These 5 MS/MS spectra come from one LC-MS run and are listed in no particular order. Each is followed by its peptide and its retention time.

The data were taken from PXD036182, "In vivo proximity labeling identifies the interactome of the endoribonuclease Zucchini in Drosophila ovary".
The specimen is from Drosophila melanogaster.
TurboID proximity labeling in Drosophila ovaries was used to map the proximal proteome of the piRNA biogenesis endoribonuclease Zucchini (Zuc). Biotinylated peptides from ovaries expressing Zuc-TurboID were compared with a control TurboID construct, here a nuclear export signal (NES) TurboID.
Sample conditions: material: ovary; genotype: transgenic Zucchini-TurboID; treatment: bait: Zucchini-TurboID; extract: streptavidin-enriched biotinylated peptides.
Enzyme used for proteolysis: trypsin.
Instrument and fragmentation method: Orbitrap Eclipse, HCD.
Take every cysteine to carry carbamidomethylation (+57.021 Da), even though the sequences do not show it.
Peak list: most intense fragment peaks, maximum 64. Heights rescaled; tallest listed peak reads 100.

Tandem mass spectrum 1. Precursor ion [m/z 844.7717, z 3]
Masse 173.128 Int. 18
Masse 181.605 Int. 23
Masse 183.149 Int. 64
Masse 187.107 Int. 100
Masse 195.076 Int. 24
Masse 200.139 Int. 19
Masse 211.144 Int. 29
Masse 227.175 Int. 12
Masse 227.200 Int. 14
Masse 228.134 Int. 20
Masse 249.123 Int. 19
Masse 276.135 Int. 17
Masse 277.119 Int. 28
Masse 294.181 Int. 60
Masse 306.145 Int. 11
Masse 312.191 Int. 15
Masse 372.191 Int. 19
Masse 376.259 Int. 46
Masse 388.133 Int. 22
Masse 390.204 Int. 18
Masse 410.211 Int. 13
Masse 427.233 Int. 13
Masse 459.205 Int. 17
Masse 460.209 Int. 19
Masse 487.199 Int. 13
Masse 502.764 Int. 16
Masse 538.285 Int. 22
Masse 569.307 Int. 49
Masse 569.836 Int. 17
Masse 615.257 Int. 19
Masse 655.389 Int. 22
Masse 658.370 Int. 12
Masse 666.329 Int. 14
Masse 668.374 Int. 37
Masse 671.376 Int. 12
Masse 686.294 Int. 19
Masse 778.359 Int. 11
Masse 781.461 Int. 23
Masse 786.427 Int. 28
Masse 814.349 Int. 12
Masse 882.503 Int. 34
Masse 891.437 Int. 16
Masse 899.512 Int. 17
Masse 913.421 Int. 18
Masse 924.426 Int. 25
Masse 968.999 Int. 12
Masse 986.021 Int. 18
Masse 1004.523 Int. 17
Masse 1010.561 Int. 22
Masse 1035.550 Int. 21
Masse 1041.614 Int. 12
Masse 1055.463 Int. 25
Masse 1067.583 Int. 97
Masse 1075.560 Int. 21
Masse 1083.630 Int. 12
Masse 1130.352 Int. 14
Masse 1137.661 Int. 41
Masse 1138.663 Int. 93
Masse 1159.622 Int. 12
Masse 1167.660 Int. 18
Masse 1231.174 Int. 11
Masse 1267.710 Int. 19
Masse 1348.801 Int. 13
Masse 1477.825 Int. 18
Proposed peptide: EFLMQFAGMPLTVGQTLVFQFK
Reliability: 0.99
Peaks accounted for:
Masse 173.128 Int. 18 unknown
Masse 181.605 Int. 23 unknown
Masse 183.149 Int. 64 unknown
Masse 187.107 Int. 100 unknown
Masse 195.076 Int. 24 unknown
Masse 200.139 Int. 19 unknown
Masse 211.144 Int. 29 unknown
Masse 227.175 Int. 12 unknown
Masse 227.200 Int. 14 unknown
Masse 228.134 Int. 20 unknown
Masse 249.123 Int. 19 a2
Masse 276.135 Int. 17 int FAG
Masse 277.119 Int. 28 b2
Masse 294.181 Int. 60 y2
Masse 306.145 Int. 11 unknown
Masse 312.191 Int. 15 int PLT
Masse 372.191 Int. 19 b3-H2O
Masse 376.259 Int. 46 unknown
Masse 388.133 Int. 22 unknown
Masse 390.204 Int. 18 b3
Masse 410.211 Int. 13 unknown
Masse 427.233 Int. 13 unknown
Masse 459.205 Int. 17 unknown
Masse 460.209 Int. 19 unknown
Masse 487.199 Int. 13 unknown
Masse 502.764 Int. 16 unknown
Masse 538.285 Int. 22 unknown
Masse 569.307 Int. 49 y4
Masse 569.836 Int. 17 unknown
Masse 615.257 Int. 19 unknown
Masse 655.389 Int. 22 unknown
Masse 658.370 Int. 12 unknown
Masse 666.329 Int. 14 unknown
Masse 668.374 Int. 37 y5
Masse 671.376 Int. 12 unknown
Masse 686.294 Int. 19 unknown
Masse 778.359 Int. 11 b6-H2O
Masse 781.461 Int. 23 y6
Masse 786.427 Int. 28 unknown
Masse 814.349 Int. 12 unknown
Masse 882.503 Int. 34 y7
Masse 891.437 Int. 16 unknown
Masse 899.512 Int. 17 unknown
Masse 913.421 Int. 18 unknown
Masse 924.426 Int. 25 b8
Masse 968.999 Int. 12 unknown
Masse 986.021 Int. 18 unknown
Masse 1004.523 Int. 17 unknown
Masse 1010.561 Int. 22 y8
Masse 1035.550 Int. 21 unknown
Masse 1041.614 Int. 12 unknown
Masse 1055.463 Int. 25 b9
Masse 1067.583 Int. 97 y9
Masse 1075.560 Int. 21 unknown
Masse 1083.630 Int. 12 unknown
Masse 1130.352 Int. 14 unknown
Masse 1137.661 Int. 41 unknown
Masse 1138.663 Int. 93 unknown
Masse 1159.622 Int. 12 unknown
Masse 1167.660 Int. 18 unknown
Masse 1231.174 Int. 11 unknown
Masse 1267.710 Int. 19 y11
Masse 1348.801 Int. 13 unknown
Masse 1477.825 Int. 18 y13
RT: 93.5 min

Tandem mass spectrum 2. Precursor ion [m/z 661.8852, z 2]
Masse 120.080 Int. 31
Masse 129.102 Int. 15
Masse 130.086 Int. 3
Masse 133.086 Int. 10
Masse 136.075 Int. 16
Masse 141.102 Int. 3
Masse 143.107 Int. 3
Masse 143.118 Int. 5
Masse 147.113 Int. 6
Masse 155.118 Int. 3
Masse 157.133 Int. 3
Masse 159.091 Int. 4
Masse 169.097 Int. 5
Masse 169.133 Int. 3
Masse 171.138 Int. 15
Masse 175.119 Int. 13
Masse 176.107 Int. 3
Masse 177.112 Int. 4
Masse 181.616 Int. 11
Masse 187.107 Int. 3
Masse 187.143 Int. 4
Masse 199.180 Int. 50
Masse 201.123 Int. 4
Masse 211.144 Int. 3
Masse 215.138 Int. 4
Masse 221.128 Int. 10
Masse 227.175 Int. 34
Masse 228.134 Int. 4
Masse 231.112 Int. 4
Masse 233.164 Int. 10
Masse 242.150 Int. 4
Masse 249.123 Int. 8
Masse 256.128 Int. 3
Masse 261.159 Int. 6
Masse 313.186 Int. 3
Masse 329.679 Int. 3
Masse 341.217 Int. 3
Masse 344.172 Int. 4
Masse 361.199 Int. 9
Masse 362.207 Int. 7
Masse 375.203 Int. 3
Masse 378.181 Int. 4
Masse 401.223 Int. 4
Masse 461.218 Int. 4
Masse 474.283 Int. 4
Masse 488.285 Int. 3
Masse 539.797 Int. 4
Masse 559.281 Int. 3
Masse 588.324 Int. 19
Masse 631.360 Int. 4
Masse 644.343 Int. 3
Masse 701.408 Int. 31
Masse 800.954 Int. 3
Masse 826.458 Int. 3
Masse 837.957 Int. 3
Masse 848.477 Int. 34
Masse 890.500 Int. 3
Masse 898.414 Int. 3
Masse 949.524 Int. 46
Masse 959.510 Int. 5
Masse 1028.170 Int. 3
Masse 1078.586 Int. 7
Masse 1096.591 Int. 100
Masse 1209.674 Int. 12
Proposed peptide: ILFTFLNIWR
Reliability: 0.99
Peaks accounted for:
Masse 120.080 Int. 31 imm F
Masse 129.102 Int. 15 unknown
Masse 130.086 Int. 3 unknown
Masse 133.086 Int. 10 unknown
Masse 136.075 Int. 16 unknown
Masse 141.102 Int. 3 unknown
Masse 143.107 Int. 3 unknown
Masse 143.118 Int. 5 unknown
Masse 147.113 Int. 6 unknown
Masse 155.118 Int. 3 unknown
Masse 157.133 Int. 3 unknown
Masse 159.091 Int. 4 imm W
Masse 169.097 Int. 5 unknown
Masse 169.133 Int. 3 unknown
Masse 171.138 Int. 15 unknown
Masse 175.119 Int. 13 y1
Masse 176.107 Int. 3 unknown
Masse 177.112 Int. 4 unknown
Masse 181.616 Int. 11 unknown
Masse 187.107 Int. 3 unknown
Masse 187.143 Int. 4 unknown
Masse 199.180 Int. 50 a2
Masse 201.123 Int. 4 unknown
Masse 211.144 Int. 3 unknown
Masse 215.138 Int. 4 unknown
Masse 221.128 Int. 10 int FT-CO
Masse 227.175 Int. 34 b2
Masse 228.134 Int. 4 int LN
Masse 231.112 Int. 4 int FT-H2O
Masse 233.164 Int. 10 int LF-CO
Masse 242.150 Int. 4 unknown
Masse 249.123 Int. 8 int FT
Masse 256.128 Int. 3 unknown
Masse 261.159 Int. 6 int LF
Masse 313.186 Int. 3 unknown
Masse 329.679 Int. 3 unknown
Masse 341.217 Int. 3 int LNI
Masse 344.172 Int. 4 y2-NH3
Masse 361.199 Int. 9 y2
Masse 362.207 Int. 7 int LFT
Masse 375.203 Int. 3 int FLN
Masse 378.181 Int. 4 unknown
Masse 401.223 Int. 4 unknown
Masse 461.218 Int. 4 unknown
Masse 474.283 Int. 4 y3
Masse 488.285 Int. 3 int FLNI
Masse 539.797 Int. 4 y8-H2O^2+
Masse 559.281 Int. 3 unknown
Masse 588.324 Int. 19 y4
Masse 631.360 Int. 4 unknown
Masse 644.343 Int. 3 unknown
Masse 701.408 Int. 31 y5
Masse 800.954 Int. 3 unknown
Masse 826.458 Int. 3 unknown
Masse 837.957 Int. 3 unknown
Masse 848.477 Int. 34 y6
Masse 890.500 Int. 3 unknown
Masse 898.414 Int. 3 unknown
Masse 949.524 Int. 46 y7
Masse 959.510 Int. 5 unknown
Masse 1028.170 Int. 3 unknown
Masse 1078.586 Int. 7 y8-H2O
Masse 1096.591 Int. 100 y8
Masse 1209.674 Int. 12 y9
RT: 87.2 min

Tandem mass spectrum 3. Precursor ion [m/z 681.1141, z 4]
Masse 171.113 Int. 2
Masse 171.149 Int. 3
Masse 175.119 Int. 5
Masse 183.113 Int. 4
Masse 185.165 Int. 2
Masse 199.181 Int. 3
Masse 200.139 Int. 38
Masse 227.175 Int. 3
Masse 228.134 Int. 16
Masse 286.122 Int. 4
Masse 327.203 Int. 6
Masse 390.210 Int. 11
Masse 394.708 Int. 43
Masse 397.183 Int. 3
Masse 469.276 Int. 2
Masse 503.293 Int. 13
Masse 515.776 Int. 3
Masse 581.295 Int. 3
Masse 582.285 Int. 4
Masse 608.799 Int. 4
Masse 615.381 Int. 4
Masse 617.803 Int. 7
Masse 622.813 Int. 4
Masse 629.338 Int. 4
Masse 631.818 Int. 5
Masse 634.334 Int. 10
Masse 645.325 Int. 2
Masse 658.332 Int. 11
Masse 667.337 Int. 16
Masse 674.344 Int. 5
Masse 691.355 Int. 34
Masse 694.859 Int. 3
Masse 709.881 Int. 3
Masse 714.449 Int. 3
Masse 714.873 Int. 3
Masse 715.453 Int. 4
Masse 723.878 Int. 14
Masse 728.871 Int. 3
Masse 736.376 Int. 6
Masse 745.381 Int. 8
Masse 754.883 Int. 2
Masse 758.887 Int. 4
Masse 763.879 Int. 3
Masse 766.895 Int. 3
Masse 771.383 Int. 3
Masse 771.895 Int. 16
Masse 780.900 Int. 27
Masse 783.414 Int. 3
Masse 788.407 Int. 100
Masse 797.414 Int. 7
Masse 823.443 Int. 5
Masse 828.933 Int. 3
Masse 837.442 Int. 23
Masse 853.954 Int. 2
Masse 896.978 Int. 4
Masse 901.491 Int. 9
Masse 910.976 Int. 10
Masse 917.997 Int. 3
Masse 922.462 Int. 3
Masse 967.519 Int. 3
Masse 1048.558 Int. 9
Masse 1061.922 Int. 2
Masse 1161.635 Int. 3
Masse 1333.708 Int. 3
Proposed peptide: NIVAANIHSVTHMTALFLPGMISQR
Reliability: 0.99
Peaks accounted for:
Masse 171.113 Int. 2 int VA
Masse 171.149 Int. 3 unknown
Masse 175.119 Int. 5 y1
Masse 183.113 Int. 4 unknown
Masse 185.165 Int. 2 unknown
Masse 199.181 Int. 3 unknown
Masse 200.139 Int. 38 a2
Masse 227.175 Int. 3 unknown
Masse 228.134 Int. 16 b2
Masse 286.122 Int. 4 int PGM
Masse 327.203 Int. 6 b3
Masse 390.210 Int. 11 y3
Masse 394.708 Int. 43 y7^2+
Masse 397.183 Int. 3 unknown
Masse 469.276 Int. 2 b5
Masse 503.293 Int. 13 y4
Masse 515.776 Int. 3 y9-H2O^2+
Masse 581.295 Int. 3 unknown
Masse 582.285 Int. 4 unknown
Masse 608.799 Int. 4 unknown
Masse 615.381 Int. 4 unknown
Masse 617.803 Int. 7 unknown
Masse 622.813 Int. 4 unknown
Masse 629.338 Int. 4 b12^2+
Masse 631.818 Int. 5 unknown
Masse 634.334 Int. 10 y5
Masse 645.325 Int. 2 unknown
Masse 658.332 Int. 11 unknown
Masse 667.337 Int. 16 unknown
Masse 674.344 Int. 5 unknown
Masse 691.355 Int. 34 y6
Masse 694.859 Int. 3 b13^2+
Masse 709.881 Int. 3 unknown
Masse 714.449 Int. 3 unknown
Masse 714.873 Int. 3 unknown
Masse 715.453 Int. 4 unknown
Masse 723.878 Int. 14 y13-H2O^2+
Masse 728.871 Int. 3 unknown
Masse 736.376 Int. 6 b14-H2O^2+
Masse 745.381 Int. 8 b14^2+
Masse 754.883 Int. 2 unknown
Masse 758.887 Int. 4 unknown
Masse 763.879 Int. 3 unknown
Masse 766.895 Int. 3 unknown
Masse 771.383 Int. 3 y7-NH3
Masse 771.895 Int. 16 b15-H2O^2+
Masse 780.900 Int. 27 b15^2+
Masse 783.414 Int. 3 unknown
Masse 788.407 Int. 100 y7
Masse 797.414 Int. 7 unknown
Masse 823.443 Int. 5 unknown
Masse 828.933 Int. 3 b16-NH3^2+
Masse 837.442 Int. 23 b16^2+
Masse 853.954 Int. 2 unknown
Masse 896.978 Int. 4 unknown
Masse 901.491 Int. 9 y8
Masse 910.976 Int. 10 b17^2+
Masse 917.997 Int. 3 unknown
Masse 922.462 Int. 3 unknown
Masse 967.519 Int. 3 b18^2+
Masse 1048.558 Int. 9 y9
Masse 1061.922 Int. 2 unknown
Masse 1161.635 Int. 3 y10
Masse 1333.708 Int. 3 unknown
RT: 64.7 min

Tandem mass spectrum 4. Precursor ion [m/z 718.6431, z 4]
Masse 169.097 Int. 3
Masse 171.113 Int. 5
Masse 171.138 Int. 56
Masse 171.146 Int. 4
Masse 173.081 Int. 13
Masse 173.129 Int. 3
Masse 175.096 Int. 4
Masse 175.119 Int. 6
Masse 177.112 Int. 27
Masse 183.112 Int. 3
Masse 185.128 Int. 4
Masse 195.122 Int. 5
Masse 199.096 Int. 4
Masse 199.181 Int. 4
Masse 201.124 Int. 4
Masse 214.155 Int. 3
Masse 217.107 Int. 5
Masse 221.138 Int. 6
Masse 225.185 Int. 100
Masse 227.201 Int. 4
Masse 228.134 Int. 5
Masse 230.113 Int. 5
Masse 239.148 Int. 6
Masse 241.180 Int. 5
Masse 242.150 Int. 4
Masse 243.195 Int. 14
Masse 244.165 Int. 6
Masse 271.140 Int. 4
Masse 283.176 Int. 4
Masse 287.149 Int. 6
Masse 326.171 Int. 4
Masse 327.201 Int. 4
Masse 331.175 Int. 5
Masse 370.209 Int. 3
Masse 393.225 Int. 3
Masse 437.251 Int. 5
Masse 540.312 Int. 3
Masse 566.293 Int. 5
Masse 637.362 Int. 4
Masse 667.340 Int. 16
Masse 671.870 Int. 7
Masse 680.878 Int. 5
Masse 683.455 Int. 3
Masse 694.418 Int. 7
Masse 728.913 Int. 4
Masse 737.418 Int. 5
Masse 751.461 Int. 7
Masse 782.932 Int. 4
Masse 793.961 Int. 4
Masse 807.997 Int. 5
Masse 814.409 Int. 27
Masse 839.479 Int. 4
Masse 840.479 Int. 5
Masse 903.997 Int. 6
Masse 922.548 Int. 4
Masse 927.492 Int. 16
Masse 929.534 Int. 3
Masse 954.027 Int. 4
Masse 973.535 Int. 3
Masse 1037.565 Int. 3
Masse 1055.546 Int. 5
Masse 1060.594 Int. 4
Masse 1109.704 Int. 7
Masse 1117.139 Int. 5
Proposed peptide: VTGFKDEAKALLSIIETQLFTEYVR
Reliability: 0.99
Peaks accounted for:
Masse 169.097 Int. 3 unknown
Masse 171.113 Int. 5 unknown
Masse 171.138 Int. 56 unknown
Masse 171.146 Int. 4 unknown
Masse 173.081 Int. 13 unknown
Masse 173.129 Int. 3 a2
Masse 175.096 Int. 4 unknown
Masse 175.119 Int. 6 y1
Masse 177.112 Int. 27 unknown
Masse 183.112 Int. 3 b2-H2O
Masse 185.128 Int. 4 unknown
Masse 195.122 Int. 5 unknown
Masse 199.096 Int. 4 unknown
Masse 199.181 Int. 4 unknown
Masse 201.124 Int. 4 b2
Masse 214.155 Int. 3 unknown
Masse 217.107 Int. 5 unknown
Masse 221.138 Int. 6 unknown
Masse 225.185 Int. 100 unknown
Masse 227.201 Int. 4 unknown
Masse 228.134 Int. 5 unknown
Masse 230.113 Int. 5 unknown
Masse 239.148 Int. 6 unknown
Masse 241.180 Int. 5 unknown
Masse 242.150 Int. 4 unknown
Masse 243.195 Int. 14 unknown
Masse 244.165 Int. 6 unknown
Masse 271.140 Int. 4 unknown
Masse 283.176 Int. 4 unknown
Masse 287.149 Int. 6 unknown
Masse 326.171 Int. 4 b9^3+
Masse 327.201 Int. 4 unknown
Masse 331.175 Int. 5 unknown
Masse 370.209 Int. 3 unknown
Masse 393.225 Int. 3 unknown
Masse 437.251 Int. 5 y3
Masse 540.312 Int. 3 unknown
Masse 566.293 Int. 5 y4
Masse 637.362 Int. 4 b12^2+
Masse 667.340 Int. 16 y5
Masse 671.870 Int. 7 b13-H2O^2+
Masse 680.878 Int. 5 b13^2+
Masse 683.455 Int. 3 unknown
Masse 694.418 Int. 7 unknown
Masse 728.913 Int. 4 unknown
Masse 737.418 Int. 5 b14^2+
Masse 751.461 Int. 7 unknown
Masse 782.932 Int. 4 unknown
Masse 793.961 Int. 4 b15^2+
Masse 807.997 Int. 5 unknown
Masse 814.409 Int. 27 y6
Masse 839.479 Int. 4 unknown
Masse 840.479 Int. 5 unknown
Masse 903.997 Int. 6 y15-H2O^2+
Masse 922.548 Int. 4 unknown
Masse 927.492 Int. 16 y7
Masse 929.534 Int. 3 unknown
Masse 954.027 Int. 4 unknown
Masse 973.535 Int. 3 unknown
Masse 1037.565 Int. 3 unknown
Masse 1055.546 Int. 5 y8
Masse 1060.594 Int. 4 unknown
Masse 1109.704 Int. 7 unknown
Masse 1117.139 Int. 5 unknown
RT: 95.0 min

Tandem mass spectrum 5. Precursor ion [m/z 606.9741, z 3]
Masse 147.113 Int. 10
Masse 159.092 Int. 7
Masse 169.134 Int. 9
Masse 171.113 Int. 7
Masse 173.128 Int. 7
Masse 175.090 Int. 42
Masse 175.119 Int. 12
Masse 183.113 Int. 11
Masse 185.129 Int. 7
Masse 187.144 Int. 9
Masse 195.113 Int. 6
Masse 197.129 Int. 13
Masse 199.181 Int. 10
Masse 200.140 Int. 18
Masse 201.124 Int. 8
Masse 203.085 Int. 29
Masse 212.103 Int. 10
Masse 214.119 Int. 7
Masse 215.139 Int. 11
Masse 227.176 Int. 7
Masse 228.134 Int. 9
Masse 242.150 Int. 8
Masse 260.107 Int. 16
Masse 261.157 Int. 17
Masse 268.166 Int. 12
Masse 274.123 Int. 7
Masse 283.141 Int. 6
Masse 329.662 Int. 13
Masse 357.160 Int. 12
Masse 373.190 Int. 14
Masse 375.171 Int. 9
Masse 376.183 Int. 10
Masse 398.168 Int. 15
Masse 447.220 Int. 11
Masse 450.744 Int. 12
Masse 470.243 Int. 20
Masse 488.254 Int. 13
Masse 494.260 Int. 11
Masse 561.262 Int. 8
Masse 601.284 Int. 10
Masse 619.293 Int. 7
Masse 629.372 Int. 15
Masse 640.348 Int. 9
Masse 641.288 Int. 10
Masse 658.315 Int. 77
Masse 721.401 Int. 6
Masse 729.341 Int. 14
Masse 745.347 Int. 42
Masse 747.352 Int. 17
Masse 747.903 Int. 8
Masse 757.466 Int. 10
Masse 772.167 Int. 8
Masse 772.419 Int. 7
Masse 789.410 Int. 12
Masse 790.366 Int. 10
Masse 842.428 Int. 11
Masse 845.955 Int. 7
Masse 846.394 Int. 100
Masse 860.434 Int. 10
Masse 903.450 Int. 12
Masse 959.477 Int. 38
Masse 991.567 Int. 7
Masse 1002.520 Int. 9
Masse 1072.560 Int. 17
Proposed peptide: AMATIMQIITSPNADNK
Reliability: 0.99
Peaks accounted for:
Masse 147.113 Int. 10 y1
Masse 159.092 Int. 7 unknown
Masse 169.134 Int. 9 unknown
Masse 171.113 Int. 7 unknown
Masse 173.128 Int. 7 unknown
Masse 175.090 Int. 42 a2
Masse 175.119 Int. 12 unknown
Masse 183.113 Int. 11 unknown
Masse 185.129 Int. 7 unknown
Masse 187.144 Int. 9 int TI-CO
Masse 195.113 Int. 6 unknown
Masse 197.129 Int. 13 int TI-H2O
Masse 199.181 Int. 10 int II-CO
Masse 200.140 Int. 18 unknown
Masse 201.124 Int. 8 unknown
Masse 203.085 Int. 29 b2
Masse 212.103 Int. 10 int PN
Masse 214.119 Int. 7 unknown
Masse 215.139 Int. 11 int TI
Masse 227.176 Int. 7 int II
Masse 228.134 Int. 9 unknown
Masse 242.150 Int. 8 int QI
Masse 260.107 Int. 16 int MQ
Masse 261.157 Int. 17 y2
Masse 268.166 Int. 12 unknown
Masse 274.123 Int. 7 b3
Masse 283.141 Int. 6 int PNA
Masse 329.662 Int. 13 y6^2+
Masse 357.160 Int. 12 b4-H2O
Masse 373.190 Int. 14 int IMQ
Masse 375.171 Int. 9 b4
Masse 376.183 Int. 10 y3
Masse 398.168 Int. 15 int PNAD
Masse 447.220 Int. 11 y4
Masse 450.744 Int. 12 unknown
Masse 470.243 Int. 20 b5-H2O
Masse 488.254 Int. 13 b5
Masse 494.260 Int. 11 unknown
Masse 561.262 Int. 8 y5
Masse 601.284 Int. 10 b6-H2O
Masse 619.293 Int. 7 b6
Masse 629.372 Int. 15 unknown
Masse 640.348 Int. 9 unknown
Masse 641.288 Int. 10 y6-NH3
Masse 658.315 Int. 77 y6
Masse 721.401 Int. 6 unknown
Masse 729.341 Int. 14 b7-H2O
Masse 745.347 Int. 42 y7
Masse 747.352 Int. 17 b7
Masse 747.903 Int. 8 unknown
Masse 757.466 Int. 10 unknown
Masse 772.167 Int. 8 unknown
Masse 772.419 Int. 7 unknown
Masse 789.410 Int. 12 unknown
Masse 790.366 Int. 10 unknown
Masse 842.428 Int. 11 b8-H2O
Masse 845.955 Int. 7 unknown
Masse 846.394 Int. 100 y8
Masse 860.434 Int. 10 b8
Masse 903.450 Int. 12 unknown
Masse 959.477 Int. 38 y9
Masse 991.567 Int. 7 unknown
Masse 1002.520 Int. 9 unknown
Masse 1072.560 Int. 17 y10
RT: 52.9 min